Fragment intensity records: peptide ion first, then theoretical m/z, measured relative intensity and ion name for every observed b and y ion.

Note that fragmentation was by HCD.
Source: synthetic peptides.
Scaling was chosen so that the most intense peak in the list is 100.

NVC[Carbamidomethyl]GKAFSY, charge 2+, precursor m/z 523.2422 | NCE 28
mass_to_charge=832.366, int=100.0, id=y7
mass_to_charge=214.119, int=33.0, id=b2
mass_to_charge=672.335, int=28.0, id=y6
mass_to_charge=182.081, int=22.0, id=y1
mass_to_charge=269.113, int=18.0, id=y2
mass_to_charge=466.221, int=10.0, id=y8++
mass_to_charge=374.149, int=9.0, id=b3
mass_to_charge=416.687, int=8.0, id=y7++
mass_to_charge=777.371, int=8.0, id=b7
mass_to_charge=864.403, int=5.0, id=b8
mass_to_charge=615.314, int=4.0, id=y5
mass_to_charge=630.303, int=4.0, id=b6
mass_to_charge=559.266, int=1.0, id=b5
mass_to_charge=931.434, int=1.0, id=y8

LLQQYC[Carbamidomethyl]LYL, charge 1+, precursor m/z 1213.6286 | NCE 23
mass_to_charge=1082.534, int=100.0, id=b8
mass_to_charge=919.471, int=79.0, id=b7
mass_to_charge=806.387, int=35.0, id=b6
mass_to_charge=646.356, int=34.0, id=b5
mass_to_charge=987.460, int=13.0, id=y7
mass_to_charge=731.343, int=11.0, id=y5
mass_to_charge=859.402, int=10.0, id=y6
mass_to_charge=483.293, int=9.0, id=b4

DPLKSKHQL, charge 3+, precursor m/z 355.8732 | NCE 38
mass_to_charge=397.219, int=100.0, id=y3
mass_to_charge=132.102, int=53.0, id=y1
mass_to_charge=612.346, int=47.0, id=y5
mass_to_charge=740.441, int=45.0, id=y6
mass_to_charge=213.087, int=22.0, id=b2
mass_to_charge=260.160, int=18.0, id=y2
mass_to_charge=525.314, int=14.0, id=y4
mass_to_charge=853.525, int=12.0, id=y7
mass_to_charge=370.724, int=11.0, id=y6++

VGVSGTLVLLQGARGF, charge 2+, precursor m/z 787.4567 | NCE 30
mass_to_charge=861.494, int=100.0, id=y8
mass_to_charge=960.562, int=72.0, id=y9
mass_to_charge=748.410, int=60.0, id=y7
mass_to_charge=635.326, int=44.0, id=y6
mass_to_charge=507.267, int=42.0, id=y5
mass_to_charge=1073.647, int=33.0, id=y10
mass_to_charge=1318.748, int=32.0, id=y13
mass_to_charge=1231.716, int=26.0, id=y12
mass_to_charge=614.351, int=21.0, id=b7
mass_to_charge=256.166, int=14.0, id=b3
mass_to_charge=713.419, int=11.0, id=b8
mass_to_charge=157.097, int=10.0, id=b2
mass_to_charge=1174.694, int=10.0, id=y11
mass_to_charge=343.198, int=9.0, id=b4
mass_to_charge=826.503, int=8.0, id=b9
mass_to_charge=501.267, int=6.0, id=b6
mass_to_charge=400.219, int=5.0, id=b5
mass_to_charge=450.246, int=5.0, id=y4
mass_to_charge=709.412, int=5.0, id=y14++
mass_to_charge=939.587, int=3.0, id=b10
mass_to_charge=1474.838, int=3.0, id=y15
mass_to_charge=1417.816, int=2.0, id=y14

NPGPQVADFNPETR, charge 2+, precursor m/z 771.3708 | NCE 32
mass_to_charge=949.437, int=100.0, id=y8
mass_to_charge=1273.617, int=52.0, id=y11
mass_to_charge=1048.506, int=51.0, id=y9
mass_to_charge=763.373, int=48.0, id=y6
mass_to_charge=714.349, int=41.0, id=y13++
mass_to_charge=878.400, int=41.0, id=y7
mass_to_charge=1330.639, int=28.0, id=y12
mass_to_charge=637.312, int=25.0, id=y11++
mass_to_charge=212.103, int=23.0, id=b2
mass_to_charge=502.262, int=22.0, id=y4
mass_to_charge=276.167, int=19.0, id=y2
mass_to_charge=616.305, int=12.0, id=y5
mass_to_charge=1176.564, int=11.0, id=y10
mass_to_charge=175.119, int=6.0, id=y1
mass_to_charge=269.124, int=4.0, id=b3
mass_to_charge=366.177, int=4.0, id=b4
mass_to_charge=593.304, int=3.0, id=b6
mass_to_charge=665.823, int=3.0, id=y12++
mass_to_charge=926.437, int=3.0, id=b9
mass_to_charge=1427.691, int=2.0, id=y13
mass_to_charge=494.236, int=1.0, id=b5
mass_to_charge=779.368, int=1.0, id=b8